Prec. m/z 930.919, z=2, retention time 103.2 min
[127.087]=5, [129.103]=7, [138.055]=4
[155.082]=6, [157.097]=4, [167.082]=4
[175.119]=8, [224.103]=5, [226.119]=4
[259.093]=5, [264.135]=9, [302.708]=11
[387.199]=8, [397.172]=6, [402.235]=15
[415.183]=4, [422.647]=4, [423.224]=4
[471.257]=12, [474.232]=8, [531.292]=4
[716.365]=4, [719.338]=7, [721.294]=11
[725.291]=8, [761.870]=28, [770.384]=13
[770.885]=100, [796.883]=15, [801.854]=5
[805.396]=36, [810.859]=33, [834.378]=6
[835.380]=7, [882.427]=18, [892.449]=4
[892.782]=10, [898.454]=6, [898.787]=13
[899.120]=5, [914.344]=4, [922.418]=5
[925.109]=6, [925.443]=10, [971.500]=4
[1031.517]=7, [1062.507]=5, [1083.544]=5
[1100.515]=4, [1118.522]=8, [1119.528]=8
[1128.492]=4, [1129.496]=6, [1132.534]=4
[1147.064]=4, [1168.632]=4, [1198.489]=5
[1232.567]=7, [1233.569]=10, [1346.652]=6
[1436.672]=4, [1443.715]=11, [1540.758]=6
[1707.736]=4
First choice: GPS[Phospho]PPLNGNILSC[Carbamidomethyl]SPDR (high)
Matched intensity: 21% | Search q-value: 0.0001 | Taxon: Homo sapiens | Measured neutral mass: 1859.823 Da | Order not shown by the fragments: G1-P2, P4-L6, G8-I10, S12-C13, P15-D16
Assigned peaks: a2 127.087; b2 155.082; y1 175.119; b3-H3PO4 224.103; y3 387.199; y4 474.232; b6-H3PO4 531.292; y6 721.294; y14-NH3²⁺ 761.870; y14²⁺ 770.384; y7 834.378; y10-H2O 1100.515; y10 1118.522; y10+i 1119.528; y11 1232.567

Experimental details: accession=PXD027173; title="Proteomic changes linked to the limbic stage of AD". Source organism: Homo sapiens. Conditions of this sample: material: brain tissue, hippocampal formation; clinical group: Alzheimer's disease (Braak stage III-IV); extract: Fe(III)-IMAC phosphopeptide enrichment. Proteins were subjected to digestion with trypsin. Acquired on Q Exactive HF with HCD.